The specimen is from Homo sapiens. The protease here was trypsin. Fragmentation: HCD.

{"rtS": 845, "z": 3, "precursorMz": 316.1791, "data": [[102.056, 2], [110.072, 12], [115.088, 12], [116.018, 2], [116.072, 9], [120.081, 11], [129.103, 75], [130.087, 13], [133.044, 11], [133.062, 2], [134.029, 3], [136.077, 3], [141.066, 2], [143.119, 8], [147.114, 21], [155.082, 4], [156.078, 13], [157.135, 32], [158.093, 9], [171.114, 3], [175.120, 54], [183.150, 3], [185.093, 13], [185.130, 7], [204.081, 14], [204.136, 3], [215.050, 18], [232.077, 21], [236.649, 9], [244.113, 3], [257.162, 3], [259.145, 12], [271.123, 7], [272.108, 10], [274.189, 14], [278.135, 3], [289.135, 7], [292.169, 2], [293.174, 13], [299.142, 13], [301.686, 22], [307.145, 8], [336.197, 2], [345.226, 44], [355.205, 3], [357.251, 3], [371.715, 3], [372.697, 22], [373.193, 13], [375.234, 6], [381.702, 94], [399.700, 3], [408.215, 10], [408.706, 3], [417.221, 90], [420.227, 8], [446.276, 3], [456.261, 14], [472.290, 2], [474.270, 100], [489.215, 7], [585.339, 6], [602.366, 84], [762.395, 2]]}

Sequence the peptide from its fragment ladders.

The precursor has m/z 316.1791 and charge 3+, which gives a neutral mass of 945.515 Da.

y ions read from the C-terminal end; the starting point is water plus a proton (19.018):
y1 175.120: +156.102 = R
y2 274.189: +99.069 = V
y3 345.226: +71.037 = A
y4 474.270: +129.044 = E
y5 602.366: +128.096 = K
y6 762.395: +160.029 = C(+57.02)
Last y ion to MH+: 184.13 = maybe A + L/I; order not shown

From these steps alone: <gap 184.13>C(+57.02)KEAVR.

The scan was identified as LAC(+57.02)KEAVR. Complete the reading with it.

184.13 Da is LA, whose residues add up to 184.121.
Whole peptide: calculated 945.507 Da, measured 945.515.

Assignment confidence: 99%
Explained peaks:
102.056 → imm. E
133.044 → imm. C(cam)
143.119 → int(AV-28)
157.135 → a2
158.093 → y1-17
171.114 → int(AV)
175.120 → y1
185.130 → b2
204.081 → int(AC(+57.02)-28)
232.077 → int(AC(+57.02))
257.162 → y2-17
274.189 → y2
289.135 → int(C(+57.02)K)
293.174 → y5-17^2+
301.686 → y5^2+
345.226 → y3
372.697 → y6-18^2+
373.193 → y6-17^2+
381.702 → y6^2+
408.215 → y7-18^2+
408.706 → y7-17^2+
417.221 → y7^2+
456.261 → y4-18
474.270 → y4
489.215 → int(AC(+57.02)KE)
585.339 → y5-17
602.366 → y5
762.395 → y6